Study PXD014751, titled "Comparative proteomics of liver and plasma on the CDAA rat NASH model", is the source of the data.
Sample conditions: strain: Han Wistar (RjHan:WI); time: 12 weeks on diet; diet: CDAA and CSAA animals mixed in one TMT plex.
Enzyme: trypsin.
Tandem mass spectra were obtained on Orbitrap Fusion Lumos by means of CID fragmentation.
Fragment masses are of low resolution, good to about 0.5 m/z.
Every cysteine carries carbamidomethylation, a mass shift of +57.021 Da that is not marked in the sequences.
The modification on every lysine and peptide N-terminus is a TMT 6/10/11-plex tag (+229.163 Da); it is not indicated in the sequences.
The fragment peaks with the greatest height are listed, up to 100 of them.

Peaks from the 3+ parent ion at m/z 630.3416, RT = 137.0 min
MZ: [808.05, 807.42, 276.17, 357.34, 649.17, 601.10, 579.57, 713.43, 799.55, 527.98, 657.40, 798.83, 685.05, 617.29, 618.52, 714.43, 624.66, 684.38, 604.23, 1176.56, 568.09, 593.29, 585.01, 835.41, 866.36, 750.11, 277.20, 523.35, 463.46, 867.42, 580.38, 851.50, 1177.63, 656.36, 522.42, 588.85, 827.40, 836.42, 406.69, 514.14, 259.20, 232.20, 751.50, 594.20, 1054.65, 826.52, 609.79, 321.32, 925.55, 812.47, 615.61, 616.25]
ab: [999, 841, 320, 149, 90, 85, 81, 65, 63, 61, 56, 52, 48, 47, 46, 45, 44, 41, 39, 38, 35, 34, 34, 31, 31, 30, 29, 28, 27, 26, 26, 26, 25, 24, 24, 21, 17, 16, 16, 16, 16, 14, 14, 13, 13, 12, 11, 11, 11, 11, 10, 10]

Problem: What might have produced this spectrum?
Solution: IRVDVLENQAMDTR
Estimated confidence: confident
Close rivals: none found

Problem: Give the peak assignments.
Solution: 807.42 = b12²⁺, 276.17 = y2, 357.34 = b4²⁺, 649.17 = b9²⁺, 713.43 = b4, 527.98 = b7²⁺, 684.38 = b10²⁺, 1176.56 = y10, 593.29 = y5, 585.01 = b8²⁺, 835.41 = y7, 750.11 = b11²⁺, 463.46 = b6²⁺, 1177.63 = y10 M+1, 588.85 = y10²⁺, 836.42 = y7 M+1, 594.20 = y5 M+1, 1054.65 = b7

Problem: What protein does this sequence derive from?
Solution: Glutathione S-transferase Mu 2 (Gstm2, P08010), residues 95 to 108 (other genes whose proteins hold it: 1).

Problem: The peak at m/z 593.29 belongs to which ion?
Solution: The ion y5 accounts for m/z 593.29: the last 5 residues (AMDTR), charge 1+.